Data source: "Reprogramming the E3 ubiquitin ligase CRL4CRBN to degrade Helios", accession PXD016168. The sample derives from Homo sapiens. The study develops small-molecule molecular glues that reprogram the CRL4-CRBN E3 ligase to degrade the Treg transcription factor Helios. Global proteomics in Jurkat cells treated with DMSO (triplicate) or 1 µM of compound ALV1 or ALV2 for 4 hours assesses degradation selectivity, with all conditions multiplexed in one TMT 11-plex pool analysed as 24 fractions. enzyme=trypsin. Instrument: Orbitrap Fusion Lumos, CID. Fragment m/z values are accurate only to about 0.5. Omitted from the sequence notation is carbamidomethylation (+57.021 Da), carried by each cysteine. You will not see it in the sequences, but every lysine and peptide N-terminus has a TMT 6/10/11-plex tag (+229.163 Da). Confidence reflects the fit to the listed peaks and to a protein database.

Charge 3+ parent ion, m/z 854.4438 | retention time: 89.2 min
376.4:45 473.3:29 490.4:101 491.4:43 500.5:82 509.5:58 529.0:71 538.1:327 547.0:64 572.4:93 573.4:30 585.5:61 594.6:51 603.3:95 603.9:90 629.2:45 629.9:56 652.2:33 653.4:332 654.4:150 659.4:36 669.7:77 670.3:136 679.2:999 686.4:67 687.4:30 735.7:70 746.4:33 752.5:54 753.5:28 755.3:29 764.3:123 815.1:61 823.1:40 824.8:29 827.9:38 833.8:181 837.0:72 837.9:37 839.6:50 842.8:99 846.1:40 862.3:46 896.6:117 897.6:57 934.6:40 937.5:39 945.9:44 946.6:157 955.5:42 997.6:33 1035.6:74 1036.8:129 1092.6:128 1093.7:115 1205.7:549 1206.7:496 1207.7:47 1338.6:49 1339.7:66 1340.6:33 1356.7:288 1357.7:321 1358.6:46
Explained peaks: 376.4 is y1+, 490.4 is y2+, 491.4 is y2+ M+1, 538.1 is b10-H2O++, 547.0 is b10++, 572.4 is b4+, 573.4 is b4+ M+1, 603.3 is b11++, 653.4 is y3+, 654.4 is y3+ M+1, 659.4 is b5+, 679.2 is y10++, 746.4 is b6+, 752.5 is y4+, 753.5 is y4+ M+1, 764.3 is y12++, 833.8 is b15++, 839.6 is y5+, 896.6 is y6+, 897.6 is y6+ M+1, 934.6 is b8+, 997.6 is y7+, 1035.6 is b9+, 1036.8 is b19++, 1092.6 is b10+, 1205.7 is b11+, 1206.7 is b11+ M+1, 1339.7 is y10-NH3+, 1340.6 is y10-NH3+ M+1, 1356.7 is y10+
Potential peptides:
- GVSVSSSTTGLPDM[Oxidation]TGSVYNK	0.99
PTMs: oxidation on M14
Elemental formula: C103[13C]8H183N25[15N]2O39S
Calculated mass: 2560.3096 Da
Error: -0.0 ppm
Bond coverage: 14 of 20
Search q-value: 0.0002
From protein: Ubiquitin-associated protein 2 (UBAP2, Q5T6F2)
Residues: 1002-1022
Protein's organism: Homo sapiens
Observed mass: 2560.310 Da
Residues the ladder does not order: G1-V4, S7-T8, P12-M14